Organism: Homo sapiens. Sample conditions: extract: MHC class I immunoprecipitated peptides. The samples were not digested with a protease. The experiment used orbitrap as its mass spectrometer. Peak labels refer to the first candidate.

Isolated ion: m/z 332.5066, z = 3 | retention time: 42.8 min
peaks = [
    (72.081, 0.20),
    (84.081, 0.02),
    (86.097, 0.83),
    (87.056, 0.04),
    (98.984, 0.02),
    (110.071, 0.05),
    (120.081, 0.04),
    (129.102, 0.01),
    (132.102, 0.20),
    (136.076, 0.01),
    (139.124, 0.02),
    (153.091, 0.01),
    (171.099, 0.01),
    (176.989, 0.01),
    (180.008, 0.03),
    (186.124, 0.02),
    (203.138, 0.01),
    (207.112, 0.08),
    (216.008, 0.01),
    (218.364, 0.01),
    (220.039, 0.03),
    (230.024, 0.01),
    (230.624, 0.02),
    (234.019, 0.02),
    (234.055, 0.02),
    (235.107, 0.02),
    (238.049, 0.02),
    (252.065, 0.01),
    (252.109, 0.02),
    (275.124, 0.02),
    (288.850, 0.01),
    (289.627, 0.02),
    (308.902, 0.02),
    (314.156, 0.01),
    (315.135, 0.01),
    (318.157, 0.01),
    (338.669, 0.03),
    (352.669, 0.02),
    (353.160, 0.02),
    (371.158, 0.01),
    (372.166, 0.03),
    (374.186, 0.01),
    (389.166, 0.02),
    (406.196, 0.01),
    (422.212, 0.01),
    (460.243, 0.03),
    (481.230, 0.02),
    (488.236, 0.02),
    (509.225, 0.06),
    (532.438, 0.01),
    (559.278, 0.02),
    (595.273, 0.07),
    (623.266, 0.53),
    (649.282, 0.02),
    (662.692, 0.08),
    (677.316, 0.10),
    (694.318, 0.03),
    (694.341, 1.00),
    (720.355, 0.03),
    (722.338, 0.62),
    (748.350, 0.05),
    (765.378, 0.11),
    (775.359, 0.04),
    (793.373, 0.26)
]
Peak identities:
| m/z | ion |
|---|---|
| 132.102 | y1 |
| 203.138 | y2 |
| 235.107 | b2 |
| 372.166 | b3 |
| 509.225 | b4 |
| 623.266 | b5 |
| 722.338 | b6 |
| 793.373 | b7 |
| 352.669 | b6-H2O^2 |
| 353.160 | b6-NH3^2 |
| 775.359 | b7-H2O |
| 207.112 | a2 |
| 481.230 | a4 |
| 595.273 | a5 |
| 694.341 | a6 |
| 765.378 | a7 |
| 252.109 | int(HN) |
| 275.124 | int(HH) |
| 389.166 | int(HHN) |
| 422.212 | int(HNVA) |
| 488.236 | int(HHNV) |
| 72.081 | imm(V) |
| 86.097 | imm(L/I) |
| 87.056 | imm(N) |
| 110.071 | imm(H) |
| 120.081 | imm(F) |
Peptide: SFHHNVAAL, probability 99%
Modifications: none
Formula: C45H66N14O12
Theoretical neutral mass: 994.4985 Da
Source protein: Ferroptosis suppressor protein 1 (AIFM2, Q9BRQ8)
Position in protein: 45-53